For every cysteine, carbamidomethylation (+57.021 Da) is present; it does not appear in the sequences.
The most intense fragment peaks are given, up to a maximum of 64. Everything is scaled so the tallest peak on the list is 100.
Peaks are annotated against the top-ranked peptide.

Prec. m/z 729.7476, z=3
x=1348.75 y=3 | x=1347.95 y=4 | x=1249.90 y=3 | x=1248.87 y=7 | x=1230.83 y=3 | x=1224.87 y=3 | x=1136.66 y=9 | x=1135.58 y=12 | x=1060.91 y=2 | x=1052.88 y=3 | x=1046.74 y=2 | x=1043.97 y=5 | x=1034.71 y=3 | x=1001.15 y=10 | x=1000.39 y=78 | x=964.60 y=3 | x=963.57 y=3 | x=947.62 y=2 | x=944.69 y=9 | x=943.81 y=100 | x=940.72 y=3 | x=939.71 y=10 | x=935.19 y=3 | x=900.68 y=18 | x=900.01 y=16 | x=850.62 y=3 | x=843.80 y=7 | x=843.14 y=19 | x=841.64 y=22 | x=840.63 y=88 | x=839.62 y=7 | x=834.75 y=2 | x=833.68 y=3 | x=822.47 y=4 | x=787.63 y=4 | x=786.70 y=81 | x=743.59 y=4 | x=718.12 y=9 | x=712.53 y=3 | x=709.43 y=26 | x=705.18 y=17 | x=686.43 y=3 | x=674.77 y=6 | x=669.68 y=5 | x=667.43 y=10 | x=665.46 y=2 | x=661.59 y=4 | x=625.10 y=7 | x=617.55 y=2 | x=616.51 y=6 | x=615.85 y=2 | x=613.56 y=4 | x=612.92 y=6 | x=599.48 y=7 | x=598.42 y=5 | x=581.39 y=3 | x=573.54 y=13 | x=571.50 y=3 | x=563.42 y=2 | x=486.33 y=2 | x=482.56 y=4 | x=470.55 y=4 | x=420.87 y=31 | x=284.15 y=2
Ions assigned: y5 = 573.54; y6 = 686.43; y7 = 743.59; y8 = 840.63; y8^2 = 420.87; y9 = 939.71; y10 = 1052.88; y12 = 1224.87; y12^2 = 612.92; y14^2 = 705.18; y15^2 = 786.70; y16^2 = 843.14; y17^2 = 900.01; y18^2 = 943.81; y19^2 = 1000.39; y19^3 = 667.43; y20^2 = 1043.97; b6 = 616.51; b8 = 850.62; b9 = 963.57; b11 = 1135.58; b12 = 1248.87; b12^2 = 625.10; b13 = 1347.95; b5-NH3 = 486.33; b6-H2O = 598.42; b6-NH3 = 599.48; b6 13C = 617.55; y8 13C = 841.64; y9 13C = 940.72; b11 13C = 1136.66; b12 13C = 1249.90; b13 13C = 1348.75
Ranked matches:
1. TSISNIYAIGDIVPGLPLAHK[Label:13C(6)15N(2)]	99%
Cleavages seen: 15 of 20

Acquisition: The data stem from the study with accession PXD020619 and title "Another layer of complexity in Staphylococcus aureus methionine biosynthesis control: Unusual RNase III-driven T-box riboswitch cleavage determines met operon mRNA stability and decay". Species: Staphylococcus aureus subsp. aureus str. Newman. Proteins were cut into peptides with trypsin. For these spectra the fragmentation method was CID. Low-resolution MS/MS; allow 0.5 m/z on fragment masses.